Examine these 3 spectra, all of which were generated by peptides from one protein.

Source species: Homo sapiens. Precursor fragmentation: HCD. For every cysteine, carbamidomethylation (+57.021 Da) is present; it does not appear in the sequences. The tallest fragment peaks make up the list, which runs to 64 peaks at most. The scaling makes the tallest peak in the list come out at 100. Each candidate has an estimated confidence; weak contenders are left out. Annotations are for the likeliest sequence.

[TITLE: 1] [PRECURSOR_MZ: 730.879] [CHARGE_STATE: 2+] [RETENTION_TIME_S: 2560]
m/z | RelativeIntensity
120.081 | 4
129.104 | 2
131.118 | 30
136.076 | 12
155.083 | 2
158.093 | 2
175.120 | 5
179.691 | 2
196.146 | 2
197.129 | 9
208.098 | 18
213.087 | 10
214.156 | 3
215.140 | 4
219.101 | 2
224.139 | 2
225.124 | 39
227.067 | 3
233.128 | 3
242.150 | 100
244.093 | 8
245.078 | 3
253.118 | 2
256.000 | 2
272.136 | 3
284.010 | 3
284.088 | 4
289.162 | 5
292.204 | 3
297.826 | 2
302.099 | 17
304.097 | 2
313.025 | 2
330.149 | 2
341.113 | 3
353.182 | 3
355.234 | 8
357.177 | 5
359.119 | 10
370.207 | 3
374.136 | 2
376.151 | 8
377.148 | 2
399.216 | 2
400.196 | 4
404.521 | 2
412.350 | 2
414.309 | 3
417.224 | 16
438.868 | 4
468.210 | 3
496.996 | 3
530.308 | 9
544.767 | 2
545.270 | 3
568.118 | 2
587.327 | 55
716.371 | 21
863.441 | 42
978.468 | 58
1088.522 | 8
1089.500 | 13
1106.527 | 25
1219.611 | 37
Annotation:
y1: 175.120
y2: 289.162
y3: 417.224
y4: 530.308
y5: 587.327
y6: 716.371
y7: 863.441
y8: 978.468
y9: 1106.527
y10: 1219.611
b2: 242.150
b3: 355.234
y1-17: 158.093
y2-17: 272.136
y3-17: 400.196
y9-18: 1088.522
y9-17: 1089.500
y9-18^2: 544.767
b2-18: 224.139
b2-17: 225.124
a2: 214.156
internal QD: 244.093
internal IQD: 357.177
internal QIQ: 370.207
immonium F: 120.081
y9-18^2 iso1: 545.270
Top hit: LQIQDFEGLQNR (prob. 99%)

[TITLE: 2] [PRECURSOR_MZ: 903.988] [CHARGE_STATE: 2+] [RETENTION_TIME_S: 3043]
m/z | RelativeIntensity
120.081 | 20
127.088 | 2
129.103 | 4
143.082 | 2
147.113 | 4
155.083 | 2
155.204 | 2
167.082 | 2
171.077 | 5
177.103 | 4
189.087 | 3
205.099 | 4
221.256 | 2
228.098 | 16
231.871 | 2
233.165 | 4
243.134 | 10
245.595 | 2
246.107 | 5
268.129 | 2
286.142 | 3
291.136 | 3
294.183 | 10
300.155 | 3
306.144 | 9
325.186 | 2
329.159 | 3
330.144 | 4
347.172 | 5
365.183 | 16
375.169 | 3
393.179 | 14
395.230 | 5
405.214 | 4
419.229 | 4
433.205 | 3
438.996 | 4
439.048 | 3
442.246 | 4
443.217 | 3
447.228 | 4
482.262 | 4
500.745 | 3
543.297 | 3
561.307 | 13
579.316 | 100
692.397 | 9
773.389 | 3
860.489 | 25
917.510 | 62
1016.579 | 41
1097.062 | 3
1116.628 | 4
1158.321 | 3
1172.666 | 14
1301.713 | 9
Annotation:
y1: 147.113
y2: 294.183
y3: 395.230
y4: 482.262
y5: 579.316
y6: 692.397
y8: 860.489
y9: 917.510
y10: 1016.579
y12: 1172.666
y13: 1301.713
b2: 189.087
b3: 246.107
b4: 393.179
y1-18: 129.103
y5-18: 561.307
b2-18: 171.077
b3-18: 228.098
b4-18: 375.169
b8-18: 773.389
a4: 365.183
internal GP-28: 127.088
internal GP: 155.083
internal GF-28: 177.103
internal GF: 205.099
internal IE: 243.134
internal EGV-18: 268.129
internal EGV: 286.142
internal IEG: 300.155
internal TGF: 306.144
internal VGPA: 325.186
internal TGFI: 419.229
internal GFIE: 447.228
immonium F: 120.081
Top hit: STGFIEGVVGPALPSTFK (prob. 99%)

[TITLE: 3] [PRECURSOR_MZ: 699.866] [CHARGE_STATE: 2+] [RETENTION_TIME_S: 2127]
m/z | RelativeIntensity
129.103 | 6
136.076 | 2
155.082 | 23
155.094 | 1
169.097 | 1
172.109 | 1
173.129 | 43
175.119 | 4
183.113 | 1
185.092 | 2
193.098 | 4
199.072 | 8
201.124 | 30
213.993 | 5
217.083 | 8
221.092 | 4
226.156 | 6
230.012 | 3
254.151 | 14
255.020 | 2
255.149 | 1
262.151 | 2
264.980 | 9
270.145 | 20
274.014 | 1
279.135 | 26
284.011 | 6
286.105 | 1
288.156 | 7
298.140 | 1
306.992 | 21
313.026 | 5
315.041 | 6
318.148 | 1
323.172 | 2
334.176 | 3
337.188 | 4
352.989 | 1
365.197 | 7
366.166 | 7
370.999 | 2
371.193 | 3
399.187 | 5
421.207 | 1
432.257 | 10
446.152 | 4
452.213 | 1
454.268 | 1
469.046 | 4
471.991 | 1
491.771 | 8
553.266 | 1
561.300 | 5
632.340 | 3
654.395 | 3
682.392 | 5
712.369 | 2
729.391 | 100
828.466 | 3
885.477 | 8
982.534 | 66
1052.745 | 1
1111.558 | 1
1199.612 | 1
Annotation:
y1: 175.119
y2: 262.151
y4: 432.257
y5: 561.300
y6: 632.340
y7: 729.391
y7^2: 365.197
y8: 828.466
y9: 885.477
y10: 982.534
y10^2: 491.771
b2: 201.124
b3: 288.156
y7-17: 712.369
b2-18: 183.113
b3-18: 270.145
b4-18: 399.187
b6-18: 553.266
a2: 173.129
internal PG: 155.082
internal PA: 169.097
internal SE-18: 199.072
internal SE: 217.083
internal PGV: 254.151
internal PAE: 298.140
internal AEGL: 371.193
Top hit: SLSEPGVPAEGLSR (prob. 99%)

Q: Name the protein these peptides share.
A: NUAK family SNF1-like kinase 1 (NUAK1, O60285).

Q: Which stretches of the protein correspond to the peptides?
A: STGFIEGVVGPALPSTFK (413-430), SLSEPGVPAEGLSR (550-563), LQIQDFEGLQNR (608-619).

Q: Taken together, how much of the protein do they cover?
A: 44 out of 661 residues (7%).